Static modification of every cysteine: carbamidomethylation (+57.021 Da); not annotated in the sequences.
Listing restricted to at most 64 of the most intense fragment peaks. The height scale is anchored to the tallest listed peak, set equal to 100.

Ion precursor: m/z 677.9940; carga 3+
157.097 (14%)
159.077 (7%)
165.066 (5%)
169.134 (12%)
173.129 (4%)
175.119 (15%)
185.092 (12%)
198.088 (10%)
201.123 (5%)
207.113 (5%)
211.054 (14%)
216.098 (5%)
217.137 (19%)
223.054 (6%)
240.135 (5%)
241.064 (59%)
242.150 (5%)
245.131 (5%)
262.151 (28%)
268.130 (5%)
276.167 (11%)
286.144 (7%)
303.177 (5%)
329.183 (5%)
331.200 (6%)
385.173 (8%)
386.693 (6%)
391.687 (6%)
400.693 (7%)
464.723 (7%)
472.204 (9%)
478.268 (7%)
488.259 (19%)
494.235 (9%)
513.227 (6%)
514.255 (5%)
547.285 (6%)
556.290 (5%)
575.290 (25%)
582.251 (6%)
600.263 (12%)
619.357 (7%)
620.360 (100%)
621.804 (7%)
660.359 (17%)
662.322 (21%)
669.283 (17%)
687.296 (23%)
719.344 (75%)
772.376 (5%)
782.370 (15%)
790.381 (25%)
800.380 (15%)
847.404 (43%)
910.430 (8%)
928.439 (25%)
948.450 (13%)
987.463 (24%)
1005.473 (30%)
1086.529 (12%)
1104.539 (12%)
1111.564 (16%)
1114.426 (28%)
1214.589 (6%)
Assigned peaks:
157.097  a2
159.077  GT internal
173.129  SI-CO internal
175.119  y1
185.092  b2
198.088  QS-H2O internal
201.123  SI internal
216.098  QS internal
242.150  IQ internal
268.130  b3-H2O
303.177  y2
329.183  QSI internal
385.173  PTAD internal
386.693  y8-H2O++
472.204  b5
488.259  y4
494.235  y11-H2O++
513.227  PTADQ internal
575.290  y5
582.251  b6-H2O
600.263  b6
662.322  y6
669.283  b7-H2O
687.296  b7
719.344  y7
772.376  y8-H2O
782.370  b8-H2O
790.381  y8
800.380  b8
847.404  y9
910.430  b9-H2O
928.439  b9
948.450  y10
987.463  y11-H2O
1005.473  y11
1086.529  y12-H2O
1104.539  y12
1214.589  y13-H2O
Peptide: SPTADQSIQVGTGAGSSGQQR
Chance of being right: 0.99
Molecular formula: C80H134N28O34; Calculated mass: 2030.9617 Da; Share of listed intensity explained: 58%; Cleavages seen: 16 of 20; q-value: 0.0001; Observed mass: 2030.960 Da

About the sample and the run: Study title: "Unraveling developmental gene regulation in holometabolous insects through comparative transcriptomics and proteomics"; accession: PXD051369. Material from Bombyx mori was analysed. Recorded for this sample: material: whole animal; time: egg, freshly laid (white); stage: egg. Protease for the digest: trypsin. Mass spectrometer Orbitrap Exploris 480, fragmentation HCD.